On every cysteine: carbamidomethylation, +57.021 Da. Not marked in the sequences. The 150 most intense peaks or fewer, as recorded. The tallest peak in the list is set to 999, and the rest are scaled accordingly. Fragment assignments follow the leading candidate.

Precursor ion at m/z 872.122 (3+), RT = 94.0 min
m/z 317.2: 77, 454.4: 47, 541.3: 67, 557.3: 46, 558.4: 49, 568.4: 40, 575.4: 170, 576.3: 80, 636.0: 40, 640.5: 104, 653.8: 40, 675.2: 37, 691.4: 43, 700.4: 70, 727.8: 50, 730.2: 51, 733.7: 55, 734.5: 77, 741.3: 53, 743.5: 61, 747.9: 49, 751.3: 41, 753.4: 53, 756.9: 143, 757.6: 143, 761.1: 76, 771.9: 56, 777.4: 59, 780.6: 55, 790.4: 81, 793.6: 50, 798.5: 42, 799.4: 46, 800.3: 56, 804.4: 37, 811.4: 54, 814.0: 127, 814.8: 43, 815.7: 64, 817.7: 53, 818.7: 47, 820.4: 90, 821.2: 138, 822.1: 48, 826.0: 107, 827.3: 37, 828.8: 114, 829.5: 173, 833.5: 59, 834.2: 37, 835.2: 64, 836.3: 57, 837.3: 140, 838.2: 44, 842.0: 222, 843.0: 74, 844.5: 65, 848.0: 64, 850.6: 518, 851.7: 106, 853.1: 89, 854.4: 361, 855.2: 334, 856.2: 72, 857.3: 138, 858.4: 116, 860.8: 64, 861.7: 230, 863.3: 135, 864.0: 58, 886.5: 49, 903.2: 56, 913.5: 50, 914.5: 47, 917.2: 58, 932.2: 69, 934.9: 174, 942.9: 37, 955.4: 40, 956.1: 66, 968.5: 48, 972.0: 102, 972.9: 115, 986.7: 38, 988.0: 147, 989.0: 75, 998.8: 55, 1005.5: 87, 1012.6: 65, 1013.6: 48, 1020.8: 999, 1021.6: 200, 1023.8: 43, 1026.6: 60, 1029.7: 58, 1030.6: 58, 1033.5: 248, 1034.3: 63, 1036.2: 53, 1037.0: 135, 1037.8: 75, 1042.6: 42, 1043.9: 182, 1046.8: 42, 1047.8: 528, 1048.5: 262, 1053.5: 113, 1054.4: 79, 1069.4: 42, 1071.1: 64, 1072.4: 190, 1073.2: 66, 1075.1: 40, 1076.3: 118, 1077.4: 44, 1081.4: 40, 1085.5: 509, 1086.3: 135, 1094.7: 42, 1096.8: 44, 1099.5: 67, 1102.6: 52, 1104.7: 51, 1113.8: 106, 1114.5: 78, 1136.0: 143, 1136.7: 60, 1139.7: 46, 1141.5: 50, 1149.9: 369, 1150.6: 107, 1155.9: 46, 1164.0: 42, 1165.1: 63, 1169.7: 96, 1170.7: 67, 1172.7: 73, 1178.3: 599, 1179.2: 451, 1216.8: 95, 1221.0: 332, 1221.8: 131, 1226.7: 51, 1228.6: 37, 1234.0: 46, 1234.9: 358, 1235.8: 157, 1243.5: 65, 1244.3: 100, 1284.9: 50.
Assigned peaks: 575.4 -> y5+ | 1102.6 -> y10+ | 988.0 -> y17++ | 541.3 -> b5+ | 640.5 -> b6+ | 753.4 -> b7+ | 854.4 -> b8+ | 756.9 -> b13++ | 821.2 -> b14++ | 934.9 -> b16++ | 1020.8 -> b18++ | 1085.5 -> b19++ | 1149.9 -> b20++ | 1178.3 -> b21++ | 1234.9 -> b22++ | 576.3 -> y5+ iso1
Putative peptide: [Gln->pyro-Glu]-QSSVRVLTPYRLEQLNGDEEGIK [secure]
Elemental formula: C113H184N32O39; Monoisotopic mass: 2613.3398 Da; Bonds covered: 12 of 22; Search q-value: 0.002; Protein: Ferredoxin--NADP reductase 1 (ycgT, O31475); Organism: Bacillus subtilis; Precursor neutral mass: 2613.344 Da; Residues whose order the peaks leave open: Q1-R5, P9-E13, L15-N16, G17-D18

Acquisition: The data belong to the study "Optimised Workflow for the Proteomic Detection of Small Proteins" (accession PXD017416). organism=Bacillus subtilis subsp. subtilis str. 168. Conditions of this sample: strain: 168 trp+; material: cells; extract: Lys-C digest; method: LTQ Orbitrap Elite, CID. Fragmentation | CID. Fragments were measured at unit resolution, so match them within 0.5 m/z.